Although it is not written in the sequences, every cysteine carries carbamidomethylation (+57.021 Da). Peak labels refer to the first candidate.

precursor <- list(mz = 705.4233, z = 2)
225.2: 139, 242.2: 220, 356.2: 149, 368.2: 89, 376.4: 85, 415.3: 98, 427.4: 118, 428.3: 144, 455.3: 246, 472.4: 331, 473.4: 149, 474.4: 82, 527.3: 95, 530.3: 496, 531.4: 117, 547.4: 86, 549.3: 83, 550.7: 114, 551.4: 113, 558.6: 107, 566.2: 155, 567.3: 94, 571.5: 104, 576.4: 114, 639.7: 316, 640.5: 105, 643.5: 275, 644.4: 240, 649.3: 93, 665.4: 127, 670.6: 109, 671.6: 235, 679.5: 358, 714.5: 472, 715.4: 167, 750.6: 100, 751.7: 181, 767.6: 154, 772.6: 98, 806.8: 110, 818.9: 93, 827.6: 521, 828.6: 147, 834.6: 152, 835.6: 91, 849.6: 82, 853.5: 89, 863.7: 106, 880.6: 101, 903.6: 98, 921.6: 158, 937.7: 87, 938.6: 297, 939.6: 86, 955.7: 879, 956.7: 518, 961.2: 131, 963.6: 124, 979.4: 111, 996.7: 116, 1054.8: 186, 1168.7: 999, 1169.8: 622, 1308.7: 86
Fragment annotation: 415.3 = y3 +FLK[Label:13C(6)15N(2)], 530.3 = y4 +D, 643.5 = y5 +L, 714.5 = y6 +A, 827.6 = y7 +I, 955.7 = y8 +Q, 1054.8 = y9 +V, 1168.7 = y10 +N, 242.2 = b2 +LQ, 356.2 = b3 +N, 455.3 = b4 +V, 767.6 = b7 +QIA, 880.6 = b8 +L, 937.7 = y8-H2O, 938.6 = y8-NH3, 225.2 = b2-NH3, 679.5 = b6-NH3, 863.7 = b8-NH3, 427.4 = a4, 531.4 = y4 13C, 715.4 = y6 13C, 828.6 = y7 13C, 939.6 = y8-NH3 13C, 956.7 = y8 13C, 1169.8 = y10 13C
Sequence: LQNVQIALDFLK[Label:13C(6)15N(2)]
Est. probability: 99%
Mods: a heavy SILAC label on K12 | Formula: C59[13C]6H108N14[15N]2O18 | Monoisotopic mass: 1408.8169 Da | Precursor error: +10.7 ppm | Backbone bonds with an ion: 8 of 11 | From protein: Microtubule-actin cross-linking factor 1, isoforms 1/2/3/4 (Macf1, Q9QXZ0) | Protein positions: 136-147 | Residues the ladder does not order: L1-Q2, F10-K12

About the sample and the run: Sample source (organism): Mus musculus. FLAG immunoprecipitation, SDS elution, SDS-PAGE with 5-7 gel slices per lane, trypsin digestion; nano reverse-phase C18 LC, LTQ-Orbitrap Velos with CID; SILAC light versus heavy (Lys6 or Lys8/Arg10) label swap. Sample details: material: embryonic stem cells; silac mix: empty vector IP (light) vs Tet1 FLAG IP (heavy). Proteins were subjected to digestion with trypsin. Setup: LTQ Orbitrap Velos, CID. Fragments were measured at unit resolution, so match them within 0.5 m/z.